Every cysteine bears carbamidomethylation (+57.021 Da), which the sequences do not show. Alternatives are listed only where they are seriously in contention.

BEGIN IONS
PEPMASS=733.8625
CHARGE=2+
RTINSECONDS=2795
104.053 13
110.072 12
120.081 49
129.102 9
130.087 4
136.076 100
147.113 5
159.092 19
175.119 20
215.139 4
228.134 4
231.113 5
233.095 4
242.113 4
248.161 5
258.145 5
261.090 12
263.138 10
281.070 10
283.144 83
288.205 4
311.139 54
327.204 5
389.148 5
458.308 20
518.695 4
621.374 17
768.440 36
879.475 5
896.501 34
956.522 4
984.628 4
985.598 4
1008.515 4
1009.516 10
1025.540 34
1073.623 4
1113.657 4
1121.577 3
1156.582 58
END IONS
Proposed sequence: YFMEQFYGIIR (prob. 0.99)
Modifications: none; Protein match: DNA-dependent protein kinase catalytic subunit (PRKDC, P78527); Location: 340-350
Identified fragments: y1 (175.119) | y2 (288.205) | y4 (458.308) | y5 (621.374) | y6 (768.440) | y7 (896.501) | y8 (1025.540) | y9 (1156.582) | b2 (311.139) | y7-NH3 (879.475) | y8-NH3 (1008.515) | a2 (283.144) | int. ME-CO (233.095) | int. ME (261.090) | int. MEQ (389.148) | immonium M (104.053) | immonium F (120.081) | immonium Y (136.076)

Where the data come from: The biological material was derived from Homo sapiens. Sample conditions: run type: fraction series; strain: Hep3B; material: cells; health: hepatocellular carcinoma; method: Q Exactive, data-dependent LC-MS/MS; fraction: fraction 18. How were the ions fragmented? By HCD.